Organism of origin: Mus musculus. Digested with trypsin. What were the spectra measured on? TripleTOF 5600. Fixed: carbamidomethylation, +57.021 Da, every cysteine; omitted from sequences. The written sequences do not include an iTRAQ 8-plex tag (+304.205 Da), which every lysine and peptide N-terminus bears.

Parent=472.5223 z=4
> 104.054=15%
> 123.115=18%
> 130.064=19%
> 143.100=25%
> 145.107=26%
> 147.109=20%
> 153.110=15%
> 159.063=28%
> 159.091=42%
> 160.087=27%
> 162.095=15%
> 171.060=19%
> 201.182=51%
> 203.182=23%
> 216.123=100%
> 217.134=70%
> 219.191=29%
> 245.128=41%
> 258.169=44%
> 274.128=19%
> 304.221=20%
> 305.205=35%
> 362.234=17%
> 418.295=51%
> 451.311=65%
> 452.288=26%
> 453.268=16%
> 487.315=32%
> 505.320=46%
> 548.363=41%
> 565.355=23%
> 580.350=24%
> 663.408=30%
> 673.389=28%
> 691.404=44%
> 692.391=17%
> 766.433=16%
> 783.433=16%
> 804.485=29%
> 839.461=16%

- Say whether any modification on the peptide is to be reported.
  Nope.

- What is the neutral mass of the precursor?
  The expression (m/z − 1.00728) × 4 evaluates to 1886.060 Da.

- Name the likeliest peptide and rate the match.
  ISWIPFMQEK, probability 0.99

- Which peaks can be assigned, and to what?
  451.311 (y1), 418.295 (b1), 505.320 (b2), 691.404 (b3), 159.091 (W immonium), 487.315 (b2-H2O), 663.408 (a3), 804.485 (b4), 673.389 (b3-H2O), 580.350 (y2), 839.461 (y4), 104.054 (M immonium)

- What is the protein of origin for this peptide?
  Protein O-GlcNAcase (Oga, Q9EQQ9), residues 795 to 804.

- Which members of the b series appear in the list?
  b1, b2, b3 and b4.

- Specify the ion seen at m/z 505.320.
  For m/z 505.320, the assignment is b2: the first 2 residues (IS), charge 1+.